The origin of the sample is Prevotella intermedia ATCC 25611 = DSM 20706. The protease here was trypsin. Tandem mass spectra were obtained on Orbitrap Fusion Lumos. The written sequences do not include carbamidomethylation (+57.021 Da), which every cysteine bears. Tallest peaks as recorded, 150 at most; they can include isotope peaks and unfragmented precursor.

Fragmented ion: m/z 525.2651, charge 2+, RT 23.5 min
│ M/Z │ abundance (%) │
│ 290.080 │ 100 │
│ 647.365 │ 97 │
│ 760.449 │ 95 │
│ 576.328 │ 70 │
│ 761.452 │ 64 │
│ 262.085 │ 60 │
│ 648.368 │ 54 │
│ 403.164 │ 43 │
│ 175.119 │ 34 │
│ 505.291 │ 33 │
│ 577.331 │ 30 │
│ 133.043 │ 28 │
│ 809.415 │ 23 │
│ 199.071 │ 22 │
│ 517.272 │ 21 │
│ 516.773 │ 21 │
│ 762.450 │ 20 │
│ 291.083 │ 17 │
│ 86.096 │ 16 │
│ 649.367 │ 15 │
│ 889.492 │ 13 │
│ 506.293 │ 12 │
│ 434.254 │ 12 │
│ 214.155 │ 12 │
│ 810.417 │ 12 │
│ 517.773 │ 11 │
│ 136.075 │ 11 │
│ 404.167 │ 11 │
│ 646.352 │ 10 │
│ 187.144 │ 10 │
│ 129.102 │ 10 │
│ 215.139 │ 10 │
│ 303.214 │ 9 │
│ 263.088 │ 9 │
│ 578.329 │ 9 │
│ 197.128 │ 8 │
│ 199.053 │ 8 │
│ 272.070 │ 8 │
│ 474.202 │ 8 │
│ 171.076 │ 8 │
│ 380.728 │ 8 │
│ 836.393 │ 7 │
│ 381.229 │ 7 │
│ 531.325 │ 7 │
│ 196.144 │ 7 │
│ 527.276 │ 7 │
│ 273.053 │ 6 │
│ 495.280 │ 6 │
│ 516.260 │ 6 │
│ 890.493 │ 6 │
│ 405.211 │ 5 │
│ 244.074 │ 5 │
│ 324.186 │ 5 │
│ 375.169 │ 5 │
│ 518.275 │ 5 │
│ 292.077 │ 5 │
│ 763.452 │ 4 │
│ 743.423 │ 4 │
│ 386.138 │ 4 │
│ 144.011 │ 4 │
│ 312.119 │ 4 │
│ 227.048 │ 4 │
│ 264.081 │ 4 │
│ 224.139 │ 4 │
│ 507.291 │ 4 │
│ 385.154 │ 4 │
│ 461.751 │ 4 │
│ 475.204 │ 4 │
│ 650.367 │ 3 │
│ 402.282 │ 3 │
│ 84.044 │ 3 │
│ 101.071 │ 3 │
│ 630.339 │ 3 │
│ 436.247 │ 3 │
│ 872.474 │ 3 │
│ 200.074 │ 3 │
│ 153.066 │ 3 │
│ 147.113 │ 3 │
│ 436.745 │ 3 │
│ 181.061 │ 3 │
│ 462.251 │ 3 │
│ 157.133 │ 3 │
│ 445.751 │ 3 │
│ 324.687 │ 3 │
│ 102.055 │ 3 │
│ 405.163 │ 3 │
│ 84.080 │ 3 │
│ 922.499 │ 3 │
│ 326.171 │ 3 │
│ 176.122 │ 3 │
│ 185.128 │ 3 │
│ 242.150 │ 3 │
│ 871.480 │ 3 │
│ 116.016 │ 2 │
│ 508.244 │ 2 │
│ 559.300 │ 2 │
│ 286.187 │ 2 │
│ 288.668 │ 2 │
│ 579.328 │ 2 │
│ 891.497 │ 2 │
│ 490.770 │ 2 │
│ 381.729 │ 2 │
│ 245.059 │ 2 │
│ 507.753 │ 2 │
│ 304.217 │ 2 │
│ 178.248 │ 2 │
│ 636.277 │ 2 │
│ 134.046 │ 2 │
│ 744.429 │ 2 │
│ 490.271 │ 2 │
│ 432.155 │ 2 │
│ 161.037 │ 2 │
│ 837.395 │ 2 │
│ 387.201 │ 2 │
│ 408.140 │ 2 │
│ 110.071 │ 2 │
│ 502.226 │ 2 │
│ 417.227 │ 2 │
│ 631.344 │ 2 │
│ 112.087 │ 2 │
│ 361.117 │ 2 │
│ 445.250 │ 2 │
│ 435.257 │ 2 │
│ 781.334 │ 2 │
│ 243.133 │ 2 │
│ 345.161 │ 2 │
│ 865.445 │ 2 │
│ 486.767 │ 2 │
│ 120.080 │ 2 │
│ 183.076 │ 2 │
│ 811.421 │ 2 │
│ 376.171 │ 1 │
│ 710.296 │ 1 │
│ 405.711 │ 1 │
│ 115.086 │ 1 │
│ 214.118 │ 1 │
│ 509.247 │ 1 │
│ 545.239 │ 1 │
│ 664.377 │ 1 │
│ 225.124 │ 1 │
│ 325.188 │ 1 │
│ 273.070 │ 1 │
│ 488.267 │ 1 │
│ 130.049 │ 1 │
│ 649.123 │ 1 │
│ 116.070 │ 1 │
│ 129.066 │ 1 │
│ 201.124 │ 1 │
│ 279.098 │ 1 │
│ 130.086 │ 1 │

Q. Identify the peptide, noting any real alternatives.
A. CELAAAMKR
Assignment confidence: 99%

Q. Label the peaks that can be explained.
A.
imm E-18	84.044
imm K-17	84.080
imm L/I	86.096
imm E	102.055
imm R-17	112.087
a1	133.043
a1 isotope	134.046
internal LA-28	157.133
y1	175.119
y1 isotope	176.122
internal LA	185.128
internal AAA	214.118
internal EL-28	215.139
internal EL-18	225.124
internal EL	243.133
a2	262.085
a2 isotope	263.088
b2-18	272.070
y2-17	286.187
y5^2+	288.668
b2	290.080
b2 isotope	291.083
y2	303.214
y2 isotope	304.217
y6^2+	324.186
y6^2+ isotope	324.687
y6^2+ 2nd isotope	325.188
internal AAAM	345.161
a3	375.169
a3 isotope	376.171
y7^2+	380.728
y7^2+ isotope	381.229
y7^2+ 2nd isotope	381.729
b3-18	385.154
b3	403.164
b3 isotope	404.167
y3-17	417.227
y3	434.254
y3 isotope	435.257
y8-18^2+	436.247
y8-18^2+ isotope	436.745
y8^2+	445.250
b4	474.202
b4 isotope	475.204
y4-17	488.267
y4	505.291
y4 isotope	506.293
parent-18^2+	516.260
b5	545.239
y5-17	559.300
y5	576.328
y5 isotope	577.331
y5 2nd isotope	578.329
y5 3rd isotope	579.328
y6-17	630.339
y6-17 isotope	631.344
y6	647.365
y6 isotope	648.368
y6 2nd isotope	649.367
y6 3rd isotope	650.367
y7-17	743.423
y7-17 isotope	744.429
y7	760.449
y7 isotope	761.452
y7 2nd isotope	762.450
y7 3rd isotope	763.452
y8-18	871.480
y8	889.492
y8 isotope	890.493
y8 2nd isotope	891.497
Another precursor seems to contribute: QIYDEVKR, charge 2, m/z 525.78; its peaks: b2 242.150, y3 402.282, b3 405.211, y4 531.325, y5 646.352, y6 809.415, y7 922.499